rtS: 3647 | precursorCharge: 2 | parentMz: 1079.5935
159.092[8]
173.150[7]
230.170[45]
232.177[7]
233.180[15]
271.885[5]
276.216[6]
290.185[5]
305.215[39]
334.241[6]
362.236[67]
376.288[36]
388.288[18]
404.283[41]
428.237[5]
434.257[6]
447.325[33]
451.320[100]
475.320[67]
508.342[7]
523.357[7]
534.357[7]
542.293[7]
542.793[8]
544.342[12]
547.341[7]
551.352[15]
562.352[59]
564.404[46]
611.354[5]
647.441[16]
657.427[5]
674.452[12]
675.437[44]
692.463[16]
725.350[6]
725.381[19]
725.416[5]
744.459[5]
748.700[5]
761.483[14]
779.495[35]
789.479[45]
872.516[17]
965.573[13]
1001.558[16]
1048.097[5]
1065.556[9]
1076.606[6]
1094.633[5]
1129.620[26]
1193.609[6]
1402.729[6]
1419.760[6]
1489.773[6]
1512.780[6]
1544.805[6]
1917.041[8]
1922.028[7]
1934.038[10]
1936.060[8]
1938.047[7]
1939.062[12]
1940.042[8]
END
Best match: [TMTpro]-GISLNM[Oxidation]EQWSQLK[TMTpro]
Confidence: 99%
Not ruled out: n/a
PTMs: a TMTpro tag on the N-terminus, oxidation on M6 and a TMTpro tag on K13
Chemical formula: C83[13C]14H158N20[15N]4O28S
Calculated monoisotopic mass: 2157.1749 Da
Mass error: -1.1 ppm
Matched intensity: 66%
Bond coverage: 11 of 12
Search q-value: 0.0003
Stretches of unproven order: M6-E7
Peak assignments:
451.320 → y1
362.236 → b1
475.320 → b2
562.352 → b3
564.404 → y2
789.479 → b5
675.437 → b4
305.215 → intact tag
779.495 → y4
447.325 → a2
1129.620 → b8-64
872.516 → b6-64
692.463 → y3
647.441 → a4
1001.558 → b7-64
761.483 → y4-18
965.573 → y5
544.342 → b3-18
674.452 → y3-18
1065.556 → b7
159.092 → imm W
534.357 → a3
1402.729 → b10-64
1419.760 → y9-64
1076.606 → y6-17
1193.609 → b8
334.241 → a1
657.427 → b4-18

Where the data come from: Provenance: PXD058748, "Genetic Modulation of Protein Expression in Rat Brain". The biological material was derived from Rattus norvegicus. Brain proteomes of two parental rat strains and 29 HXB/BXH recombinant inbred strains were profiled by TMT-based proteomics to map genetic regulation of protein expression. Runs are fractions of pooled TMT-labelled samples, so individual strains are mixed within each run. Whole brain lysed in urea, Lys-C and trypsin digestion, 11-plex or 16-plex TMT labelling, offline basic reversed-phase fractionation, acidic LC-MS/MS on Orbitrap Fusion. Digestion enzyme: trypsin. Instrument used: Orbitrap Fusion. Fragmentation used: HCD.